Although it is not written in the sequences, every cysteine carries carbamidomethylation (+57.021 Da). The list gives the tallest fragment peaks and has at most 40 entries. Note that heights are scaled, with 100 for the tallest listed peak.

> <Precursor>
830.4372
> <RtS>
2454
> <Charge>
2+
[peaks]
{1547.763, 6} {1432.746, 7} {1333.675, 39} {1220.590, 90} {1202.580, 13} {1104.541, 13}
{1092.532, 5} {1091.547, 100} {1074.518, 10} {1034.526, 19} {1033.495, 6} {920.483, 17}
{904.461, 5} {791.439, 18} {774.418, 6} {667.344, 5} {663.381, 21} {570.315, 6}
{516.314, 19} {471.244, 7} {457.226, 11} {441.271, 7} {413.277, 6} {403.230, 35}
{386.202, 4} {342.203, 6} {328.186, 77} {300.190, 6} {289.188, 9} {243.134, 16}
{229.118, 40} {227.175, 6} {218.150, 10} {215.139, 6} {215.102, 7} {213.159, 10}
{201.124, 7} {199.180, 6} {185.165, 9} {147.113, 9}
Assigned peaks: 147.113 (y_1); 904.461 (y_8); 1033.495 (y_9); 1104.541 (y_10); 227.175 (b_2); 199.180 (a_2)
Candidate sequences:
1. LLETVAESDEALLEK 0.90
PTMs: none; Error: -1.0 ppm; Bond coverage: 5 of 14; Precursor neutral mass: 1658.860 Da; Order not fixed by the main ion series: E3-V5, S8-E14

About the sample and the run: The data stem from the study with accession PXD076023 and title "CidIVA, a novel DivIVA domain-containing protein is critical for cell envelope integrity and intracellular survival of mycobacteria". Sample conditions: organism: Mycobacterium smegmatis; material: cell lysate immunoprecipitate; treatment: anti-FLAG pull-down; time: 12 h growth. Proteolytic enzyme: trypsin. Instrument and fragmentation method: orbitrap, HCD.